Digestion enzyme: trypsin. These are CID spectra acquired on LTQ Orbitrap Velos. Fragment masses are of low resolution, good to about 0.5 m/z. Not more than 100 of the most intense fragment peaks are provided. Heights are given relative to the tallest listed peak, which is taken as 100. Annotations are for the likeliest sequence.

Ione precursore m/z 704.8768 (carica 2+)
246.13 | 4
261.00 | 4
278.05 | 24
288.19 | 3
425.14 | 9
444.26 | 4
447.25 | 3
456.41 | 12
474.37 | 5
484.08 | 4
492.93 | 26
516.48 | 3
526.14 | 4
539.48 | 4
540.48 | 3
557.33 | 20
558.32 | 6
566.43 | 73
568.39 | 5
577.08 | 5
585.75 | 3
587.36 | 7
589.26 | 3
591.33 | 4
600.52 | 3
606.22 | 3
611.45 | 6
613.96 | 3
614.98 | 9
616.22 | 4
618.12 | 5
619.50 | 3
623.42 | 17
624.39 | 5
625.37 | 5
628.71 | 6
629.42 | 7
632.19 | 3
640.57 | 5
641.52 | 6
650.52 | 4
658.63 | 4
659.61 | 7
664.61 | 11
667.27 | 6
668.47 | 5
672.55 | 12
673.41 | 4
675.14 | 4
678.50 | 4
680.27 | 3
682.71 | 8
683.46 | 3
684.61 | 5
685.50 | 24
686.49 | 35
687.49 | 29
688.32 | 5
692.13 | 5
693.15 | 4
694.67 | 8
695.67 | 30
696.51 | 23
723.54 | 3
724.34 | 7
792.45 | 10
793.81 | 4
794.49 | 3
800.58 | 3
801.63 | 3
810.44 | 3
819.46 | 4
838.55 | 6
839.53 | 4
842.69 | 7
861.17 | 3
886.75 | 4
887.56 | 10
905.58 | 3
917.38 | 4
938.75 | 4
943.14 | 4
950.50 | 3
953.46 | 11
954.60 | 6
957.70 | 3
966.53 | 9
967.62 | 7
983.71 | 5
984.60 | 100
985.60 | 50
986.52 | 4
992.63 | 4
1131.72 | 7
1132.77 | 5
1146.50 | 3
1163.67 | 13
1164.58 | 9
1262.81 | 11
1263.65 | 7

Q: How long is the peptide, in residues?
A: Length: 12 residues.

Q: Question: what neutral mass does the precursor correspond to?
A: Applying (m/z − 1.00728) × 2 yields 1407.739 Da.

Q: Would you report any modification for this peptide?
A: No modifications to list.

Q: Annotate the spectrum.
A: y2+ at 246.13 | b2+ at 278.05 | b3+ at 425.14 | y4+ at 456.41 | y9++ at 492.93 | y5-H2O+ at 539.48 | y5+ at 557.33 | y5+ isotope at 558.32 | y10++ at 566.43 | b5-H2O+ at 591.33 | y11++ at 623.42 | y6+ at 685.50 | p-H2O++ at 695.67 | b6+ at 724.34 | y7+ at 800.58 | y8+ at 887.56 | b8+ at 953.46 | b8+ isotope at 954.60 | y9-H2O+ at 966.53 | y9+ at 984.60 | y9+ isotope at 985.60 | y10+ at 1131.72 | y10+ isotope at 1132.77 | b10-NH3+ at 1146.50 | b10+ at 1163.67 | b10+ isotope at 1164.58 | b11+ at 1262.81 | b11+ isotope at 1263.65

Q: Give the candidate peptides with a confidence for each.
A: YNFPSDKTPIVK - very strong, 99%

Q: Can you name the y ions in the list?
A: y2, y4, y5, y6, y7, y8, y9, y10 and y11.

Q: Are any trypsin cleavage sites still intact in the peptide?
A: It contains 1, located after K7.

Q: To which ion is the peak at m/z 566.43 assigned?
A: m/z 566.43 is assigned as y10++, that is, the last 10 residues (FPSDKTPIVK), charge 2+.